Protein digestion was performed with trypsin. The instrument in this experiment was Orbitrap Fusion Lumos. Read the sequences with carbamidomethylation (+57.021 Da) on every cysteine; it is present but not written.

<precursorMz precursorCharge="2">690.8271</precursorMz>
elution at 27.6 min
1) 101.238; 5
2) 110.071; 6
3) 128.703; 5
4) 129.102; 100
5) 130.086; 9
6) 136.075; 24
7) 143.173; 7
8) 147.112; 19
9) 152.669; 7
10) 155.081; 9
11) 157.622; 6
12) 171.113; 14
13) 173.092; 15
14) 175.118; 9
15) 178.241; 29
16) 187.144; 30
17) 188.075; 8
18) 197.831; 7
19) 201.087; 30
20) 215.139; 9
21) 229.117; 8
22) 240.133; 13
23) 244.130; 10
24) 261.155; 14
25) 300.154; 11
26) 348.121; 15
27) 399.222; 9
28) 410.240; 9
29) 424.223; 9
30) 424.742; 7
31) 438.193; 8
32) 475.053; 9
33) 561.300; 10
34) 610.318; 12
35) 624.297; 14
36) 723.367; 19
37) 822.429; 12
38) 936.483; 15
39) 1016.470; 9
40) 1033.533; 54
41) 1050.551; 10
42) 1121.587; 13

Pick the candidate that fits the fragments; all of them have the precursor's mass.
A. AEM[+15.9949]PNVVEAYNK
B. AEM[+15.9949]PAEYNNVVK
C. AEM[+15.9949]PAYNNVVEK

AEM[+15.9949]PNVVEAYNK, choice A. Match counts for b and y ions: 10 for A, 5 for B and 5 for C.

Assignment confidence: secure, 99%
What each peak is: 129.10 = y1-H2O | 1033.53 = y9 | 201.09 = b2 | 136.08 = immonium Y | 723.37 = y6 | 147.11 = y1 | 936.48 = y8 | 348.12 = b3 | 173.09 = a2 | 624.30 = y5 | 261.16 = y2 | 610.32 = internal PNVVEA | 822.43 = y7 | 300.15 = internal VEA | 244.13 = y2-NH3 | 424.22 = y3 | 399.22 = internal VVEA | 130.09 = y1-NH3 | 410.24 = internal PNVV | 229.12 = internal VE